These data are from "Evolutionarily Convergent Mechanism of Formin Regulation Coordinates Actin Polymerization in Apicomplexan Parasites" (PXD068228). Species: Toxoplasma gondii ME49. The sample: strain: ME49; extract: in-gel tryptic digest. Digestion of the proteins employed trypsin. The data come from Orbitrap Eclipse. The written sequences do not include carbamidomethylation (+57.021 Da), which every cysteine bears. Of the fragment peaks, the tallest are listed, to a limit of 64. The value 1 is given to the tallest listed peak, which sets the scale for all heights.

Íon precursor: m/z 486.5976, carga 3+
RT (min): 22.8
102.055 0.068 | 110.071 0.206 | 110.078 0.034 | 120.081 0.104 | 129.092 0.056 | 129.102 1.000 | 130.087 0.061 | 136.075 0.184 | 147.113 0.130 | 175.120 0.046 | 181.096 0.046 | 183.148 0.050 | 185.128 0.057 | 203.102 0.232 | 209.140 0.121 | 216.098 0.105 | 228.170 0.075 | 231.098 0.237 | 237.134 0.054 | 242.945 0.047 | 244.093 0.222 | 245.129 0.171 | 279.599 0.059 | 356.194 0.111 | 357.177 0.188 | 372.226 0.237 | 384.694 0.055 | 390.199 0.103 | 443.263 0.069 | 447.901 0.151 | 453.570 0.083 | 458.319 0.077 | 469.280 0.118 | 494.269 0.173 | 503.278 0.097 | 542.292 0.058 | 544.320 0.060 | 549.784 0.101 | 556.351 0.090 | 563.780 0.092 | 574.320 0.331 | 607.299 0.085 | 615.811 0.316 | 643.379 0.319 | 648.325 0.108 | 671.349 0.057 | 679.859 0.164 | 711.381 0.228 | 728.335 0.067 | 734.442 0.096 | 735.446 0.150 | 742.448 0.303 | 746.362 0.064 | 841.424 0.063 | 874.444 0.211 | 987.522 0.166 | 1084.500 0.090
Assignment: VKNELYHALNEK 0.99
Modified residues: none
Calculated monoisotopic mass: 1456.7674 Da
Matched intensity: 50%
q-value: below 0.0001
Protein: Dihydroorotate dehydrogenase (quinone), mitochondrial (TGME49_210790, A0A125YJK1)
Species: Toxoplasma gondii
Fragment assignments:
Imm-E	102.055
Imm-H	110.071
y1-H2O	129.102
y1-NH3	130.087
Imm-Y	136.075
y1	147.113
b2	228.170
y6 2+	356.194
internal-NEL	357.177
y3	390.199
y8 2+	494.269
y4	503.278
y9-H2O 2+	549.784
y5	574.320
y10-NH3 2+	607.299
y10 2+	615.811
y11-NH3 2+	671.349
y11 2+	679.859
y6	711.381
y7	874.444
y8	987.522